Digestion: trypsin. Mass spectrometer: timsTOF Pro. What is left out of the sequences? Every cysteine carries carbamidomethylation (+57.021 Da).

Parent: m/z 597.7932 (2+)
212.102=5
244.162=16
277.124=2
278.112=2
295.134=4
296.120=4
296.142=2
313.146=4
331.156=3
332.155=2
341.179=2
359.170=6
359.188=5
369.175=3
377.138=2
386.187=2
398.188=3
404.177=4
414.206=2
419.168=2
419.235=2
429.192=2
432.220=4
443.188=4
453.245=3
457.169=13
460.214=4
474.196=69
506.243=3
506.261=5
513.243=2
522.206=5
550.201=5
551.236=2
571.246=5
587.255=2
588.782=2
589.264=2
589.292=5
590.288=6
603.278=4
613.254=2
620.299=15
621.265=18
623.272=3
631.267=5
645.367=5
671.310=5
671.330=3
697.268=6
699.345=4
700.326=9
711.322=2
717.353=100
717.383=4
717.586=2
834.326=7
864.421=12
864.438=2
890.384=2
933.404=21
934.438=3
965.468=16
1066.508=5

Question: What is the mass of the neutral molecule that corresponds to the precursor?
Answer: Using (m/z − 1.00728) × 2, the mass is 1193.572 Da.

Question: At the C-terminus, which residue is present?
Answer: It is lysine (K).

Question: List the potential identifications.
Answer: QTTFPNFDPK
Match confidence: near certain, 99%

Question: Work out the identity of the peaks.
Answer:
ion	m/z
b2-H2O	212.102
y2	244.162
b3-H2O	313.146
b3	331.156
y3-H2O	341.179
FPN internal	359.170
y3	359.188
b4-H2O	460.214
PNFD internal	474.196
y4	506.261
PNFDP internal	571.246
prec-H2O++	588.782
prec-NH3++	589.264
y5-NH3	603.278
y5	620.299
b6-H2O	671.310
y6-H2O	699.345
y6-NH3	700.326
y6	717.353
y7	864.421
b8-H2O	933.404
y8	965.468
y9	1066.508

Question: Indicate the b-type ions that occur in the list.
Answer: b3.

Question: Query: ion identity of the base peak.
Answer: The signal at m/z 717.353 is annotated y6: the last 6 residues (PNFDPK), charge 1+.